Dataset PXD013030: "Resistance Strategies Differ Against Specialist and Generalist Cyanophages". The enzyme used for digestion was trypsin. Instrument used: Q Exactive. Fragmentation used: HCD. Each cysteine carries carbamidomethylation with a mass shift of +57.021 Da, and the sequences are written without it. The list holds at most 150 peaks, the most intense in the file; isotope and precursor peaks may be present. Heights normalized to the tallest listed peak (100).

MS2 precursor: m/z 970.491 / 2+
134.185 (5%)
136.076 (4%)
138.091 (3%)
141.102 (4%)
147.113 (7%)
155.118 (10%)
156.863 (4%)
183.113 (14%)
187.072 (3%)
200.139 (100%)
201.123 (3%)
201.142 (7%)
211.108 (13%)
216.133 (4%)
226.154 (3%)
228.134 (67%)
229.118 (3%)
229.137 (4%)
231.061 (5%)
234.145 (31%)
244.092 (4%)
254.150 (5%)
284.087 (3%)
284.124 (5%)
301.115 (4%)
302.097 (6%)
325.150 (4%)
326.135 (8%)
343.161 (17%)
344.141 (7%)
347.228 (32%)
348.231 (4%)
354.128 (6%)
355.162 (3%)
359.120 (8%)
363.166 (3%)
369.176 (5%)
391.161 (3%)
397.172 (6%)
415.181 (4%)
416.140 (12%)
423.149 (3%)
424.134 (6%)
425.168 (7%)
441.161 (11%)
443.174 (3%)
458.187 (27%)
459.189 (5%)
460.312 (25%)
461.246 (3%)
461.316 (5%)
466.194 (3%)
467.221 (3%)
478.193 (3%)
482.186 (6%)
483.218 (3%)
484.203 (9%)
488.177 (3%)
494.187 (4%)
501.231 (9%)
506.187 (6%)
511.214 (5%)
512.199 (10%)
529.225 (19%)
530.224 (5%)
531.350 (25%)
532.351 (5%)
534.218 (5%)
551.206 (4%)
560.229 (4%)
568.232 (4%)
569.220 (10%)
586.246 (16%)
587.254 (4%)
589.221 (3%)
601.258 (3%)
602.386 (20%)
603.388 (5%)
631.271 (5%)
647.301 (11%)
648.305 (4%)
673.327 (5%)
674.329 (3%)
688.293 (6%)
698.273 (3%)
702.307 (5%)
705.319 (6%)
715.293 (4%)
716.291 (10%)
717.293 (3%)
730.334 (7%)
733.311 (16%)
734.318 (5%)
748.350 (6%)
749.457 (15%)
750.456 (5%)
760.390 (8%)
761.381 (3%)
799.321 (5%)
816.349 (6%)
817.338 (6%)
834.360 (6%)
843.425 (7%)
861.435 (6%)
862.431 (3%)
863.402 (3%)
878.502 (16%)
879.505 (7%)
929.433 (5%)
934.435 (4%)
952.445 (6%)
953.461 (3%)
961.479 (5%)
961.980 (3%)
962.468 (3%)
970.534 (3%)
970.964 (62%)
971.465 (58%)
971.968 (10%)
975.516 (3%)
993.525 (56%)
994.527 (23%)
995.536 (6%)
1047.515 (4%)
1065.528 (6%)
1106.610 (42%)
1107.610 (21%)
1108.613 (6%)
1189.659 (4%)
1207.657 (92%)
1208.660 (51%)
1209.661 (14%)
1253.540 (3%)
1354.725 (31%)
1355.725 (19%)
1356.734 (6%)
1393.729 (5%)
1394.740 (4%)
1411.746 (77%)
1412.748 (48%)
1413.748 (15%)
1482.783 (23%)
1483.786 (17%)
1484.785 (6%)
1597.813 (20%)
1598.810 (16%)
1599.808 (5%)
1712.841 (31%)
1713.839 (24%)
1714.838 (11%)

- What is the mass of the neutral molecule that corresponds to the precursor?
  Evaluating 2 × (m/z − 1.00728) gives 1938.967 Da.

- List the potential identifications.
  NLDDAGFTIDEFAALLSK - 0.99

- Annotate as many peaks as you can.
  y1 at 147.113, y2 at 234.145, y3 at 347.228, y4 at 460.312, y5 at 531.350, y6 at 602.386, y7 at 749.457, y8 at 878.502, y9 at 993.525, y10 at 1106.610, y11 at 1207.657, y12 at 1354.725, y13 at 1411.746, y14 at 1482.783, y15 at 1597.813, y16 at 1712.841, b2 at 228.134, b3 at 343.161, b4 at 458.187, b5 at 529.225, b6 at 586.246, b7 at 733.311, b8 at 834.360, y2-H2O at 216.133, y9-H2O at 975.516, y13-H2O at 1393.729, b2-NH3 at 211.108, b3-H2O at 325.150, b3-NH3 at 326.135, b4-NH3 at 441.161, b5-H2O at 511.214, b5-NH3 at 512.199, b6-H2O at 568.232, b6-NH3 at 569.220, b7-NH3 at 716.291, b8-H2O at 816.349, b8-NH3 at 817.338, b9-H2O at 929.433, a2 at 200.139, a5 at 501.231, a7 at 705.319, p-H2O 2+ at 961.479, internal LS-H2O at 183.113, internal DA at 187.072, internal LS at 201.123, internal LD at 229.118, internal DD at 231.061, internal DAG at 244.092, internal DDA at 302.097, internal DDAG at 359.120, internal DAGF at 391.161, internal LDDA at 415.181, a2 M+1 at 201.142, b2 M+1 at 229.137, y3 M+1 at 348.231, b4 M+1 at 459.189, y4 M+1 at 461.316, b5 M+1 at 530.224, y5 M+1 at 532.351, b6 M+1 at 587.254, y6 M+1 at 603.388, b7-NH3 M+1 at 717.293, b7 M+1 at 734.318, y7 M+1 at 750.456, y8 M+1 at 879.505, p-H2O 2+ M+1 at 961.980, y9 M+1 at 994.527, y9 M+2 at 995.536, y10 M+1 at 1107.610, y10 M+2 at 1108.613, y11 M+1 at 1208.660, y11 M+2 at 1209.661, y12 M+1 at 1355.725, y12 M+2 at 1356.734, y13-H2O M+1 at 1394.740, y13 M+1 at 1412.748, y13 M+2 at 1413.748, y14 M+1 at 1483.786, y14 M+2 at 1484.785, y15 M+1 at 1598.810, y15 M+2 at 1599.808, y16 M+1 at 1713.839, y16 M+2 at 1714.838